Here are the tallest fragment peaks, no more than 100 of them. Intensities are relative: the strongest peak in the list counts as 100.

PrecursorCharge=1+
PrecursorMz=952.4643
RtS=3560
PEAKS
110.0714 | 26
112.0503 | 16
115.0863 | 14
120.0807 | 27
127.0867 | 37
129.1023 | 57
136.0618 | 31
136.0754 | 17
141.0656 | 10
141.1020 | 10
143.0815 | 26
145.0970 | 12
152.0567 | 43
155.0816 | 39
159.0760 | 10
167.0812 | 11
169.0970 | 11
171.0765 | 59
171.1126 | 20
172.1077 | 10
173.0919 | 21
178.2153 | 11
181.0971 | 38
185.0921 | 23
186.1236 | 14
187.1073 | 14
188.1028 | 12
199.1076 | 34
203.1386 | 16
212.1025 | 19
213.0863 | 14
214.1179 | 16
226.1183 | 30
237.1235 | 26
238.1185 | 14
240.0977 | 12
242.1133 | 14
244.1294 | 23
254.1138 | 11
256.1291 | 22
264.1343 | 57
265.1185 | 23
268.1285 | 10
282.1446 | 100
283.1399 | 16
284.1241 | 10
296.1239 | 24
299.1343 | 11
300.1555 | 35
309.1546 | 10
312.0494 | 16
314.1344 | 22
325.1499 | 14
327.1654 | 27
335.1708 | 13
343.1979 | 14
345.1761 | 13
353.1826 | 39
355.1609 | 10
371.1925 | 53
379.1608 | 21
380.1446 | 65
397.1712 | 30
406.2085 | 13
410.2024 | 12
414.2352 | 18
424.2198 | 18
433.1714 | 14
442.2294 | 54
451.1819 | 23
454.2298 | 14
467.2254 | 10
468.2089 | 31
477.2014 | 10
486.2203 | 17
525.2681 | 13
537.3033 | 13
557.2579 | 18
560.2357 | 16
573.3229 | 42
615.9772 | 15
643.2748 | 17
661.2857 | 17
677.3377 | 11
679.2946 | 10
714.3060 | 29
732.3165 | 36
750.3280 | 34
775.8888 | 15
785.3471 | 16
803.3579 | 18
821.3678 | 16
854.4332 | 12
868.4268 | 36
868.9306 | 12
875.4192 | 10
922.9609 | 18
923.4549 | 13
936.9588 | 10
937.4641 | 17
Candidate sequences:
1. TYDPTTAAI	0.99
Error: +2.2 ppm
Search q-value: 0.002
Order taken from the database: T1-Y2
Identified fragments: immonium Y 136.0754, y2 203.1386, a2 237.1235, b2 265.1185, b3 380.1446, b4 477.2014, b5-H2O 560.2357, y6 573.3229, b6-H2O 661.2857, b6 679.2946, b7-H2O 732.3165, b7 750.3280, b8-H2O 803.3579, b8 821.3678

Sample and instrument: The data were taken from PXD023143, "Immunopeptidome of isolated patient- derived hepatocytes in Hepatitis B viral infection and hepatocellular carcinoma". Taxonomy: Homo sapiens. Digestion: none; peptides measured without protease treatment. Setup: Orbitrap Fusion Lumos, HCD.